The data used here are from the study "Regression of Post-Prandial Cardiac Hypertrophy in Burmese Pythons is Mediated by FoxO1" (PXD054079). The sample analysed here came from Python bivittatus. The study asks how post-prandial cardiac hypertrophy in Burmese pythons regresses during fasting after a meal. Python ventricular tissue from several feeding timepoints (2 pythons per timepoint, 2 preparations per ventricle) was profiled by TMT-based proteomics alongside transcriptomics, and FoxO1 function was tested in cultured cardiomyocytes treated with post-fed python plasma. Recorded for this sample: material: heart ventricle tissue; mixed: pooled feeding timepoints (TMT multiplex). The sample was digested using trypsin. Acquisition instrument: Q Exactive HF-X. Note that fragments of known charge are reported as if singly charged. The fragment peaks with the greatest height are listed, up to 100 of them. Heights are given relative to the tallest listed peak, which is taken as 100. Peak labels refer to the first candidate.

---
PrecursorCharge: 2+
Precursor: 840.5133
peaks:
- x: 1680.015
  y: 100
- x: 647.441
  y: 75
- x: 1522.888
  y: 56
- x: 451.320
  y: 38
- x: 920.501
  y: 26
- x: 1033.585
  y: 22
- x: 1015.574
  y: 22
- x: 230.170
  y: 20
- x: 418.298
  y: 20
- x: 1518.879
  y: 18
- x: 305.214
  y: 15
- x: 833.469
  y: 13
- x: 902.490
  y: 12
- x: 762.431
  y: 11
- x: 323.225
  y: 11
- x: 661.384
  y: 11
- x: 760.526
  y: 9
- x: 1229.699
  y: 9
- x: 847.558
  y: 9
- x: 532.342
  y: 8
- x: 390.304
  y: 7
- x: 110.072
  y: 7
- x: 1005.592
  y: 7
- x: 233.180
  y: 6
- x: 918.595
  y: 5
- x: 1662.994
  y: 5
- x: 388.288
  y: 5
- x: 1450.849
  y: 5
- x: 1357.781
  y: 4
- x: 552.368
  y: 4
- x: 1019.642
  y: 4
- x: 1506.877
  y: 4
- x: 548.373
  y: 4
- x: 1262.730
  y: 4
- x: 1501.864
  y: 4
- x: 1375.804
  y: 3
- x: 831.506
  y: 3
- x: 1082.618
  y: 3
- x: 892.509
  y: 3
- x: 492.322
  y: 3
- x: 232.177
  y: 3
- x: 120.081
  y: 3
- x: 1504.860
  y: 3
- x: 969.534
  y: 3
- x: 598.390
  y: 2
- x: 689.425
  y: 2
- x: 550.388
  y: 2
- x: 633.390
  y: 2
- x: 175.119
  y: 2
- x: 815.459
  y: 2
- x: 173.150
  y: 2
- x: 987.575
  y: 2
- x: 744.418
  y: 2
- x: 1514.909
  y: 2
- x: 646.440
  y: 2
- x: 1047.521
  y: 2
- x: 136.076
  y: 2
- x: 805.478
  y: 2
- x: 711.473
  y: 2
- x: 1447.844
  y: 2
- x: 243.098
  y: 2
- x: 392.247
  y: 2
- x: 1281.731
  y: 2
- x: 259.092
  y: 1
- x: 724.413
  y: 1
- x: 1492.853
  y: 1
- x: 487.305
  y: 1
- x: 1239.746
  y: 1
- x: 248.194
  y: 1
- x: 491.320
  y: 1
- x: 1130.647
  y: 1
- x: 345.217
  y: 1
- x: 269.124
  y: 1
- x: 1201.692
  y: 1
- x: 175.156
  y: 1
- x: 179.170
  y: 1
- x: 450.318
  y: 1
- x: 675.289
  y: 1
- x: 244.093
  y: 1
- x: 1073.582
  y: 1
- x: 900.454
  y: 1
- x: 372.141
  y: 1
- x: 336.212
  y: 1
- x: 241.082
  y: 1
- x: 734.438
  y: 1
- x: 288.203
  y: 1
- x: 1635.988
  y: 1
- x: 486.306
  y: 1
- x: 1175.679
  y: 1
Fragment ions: 451.320 = y1 | 550.388 = y2 | 647.441 = y3 | 760.526 = y4 | 847.558 = y5 | 918.595 = y6 | 1019.642 = y7 | 1262.730 = y9 | 418.298 = b1 | 532.342 = b2 | 661.384 = b3 | 762.431 = b4 | 833.469 = b5 | 920.501 = b6 | 1033.585 = b7 | 1130.647 = b8 | 1229.699 = b9 | 744.418 = b4-H2O | 815.459 = b5-H2O | 902.490 = b6-H2O | 1015.574 = b7-H2O | 390.304 = a1 | 633.390 = a3 | 734.438 = a4 | 805.478 = a5 | 892.509 = a6 | 1005.592 = a7 | 831.506 = p-H2O++ | 1680.015 = p | 244.093 = NE internal | 305.214 = tag ion
Possible sequences:
* [+304.2071]-LNETASLPVK[+304.2071] (0.99)
Modifications: a TMTpro tag on the N-terminus and a TMTpro tag on K10
Calculated mass: 1679.0115 Da
Precursor error: +0.3 ppm
Cleavages seen: 9 of 9
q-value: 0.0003
Taxon: Python bivittatus
Residues whose order the peaks leave open: none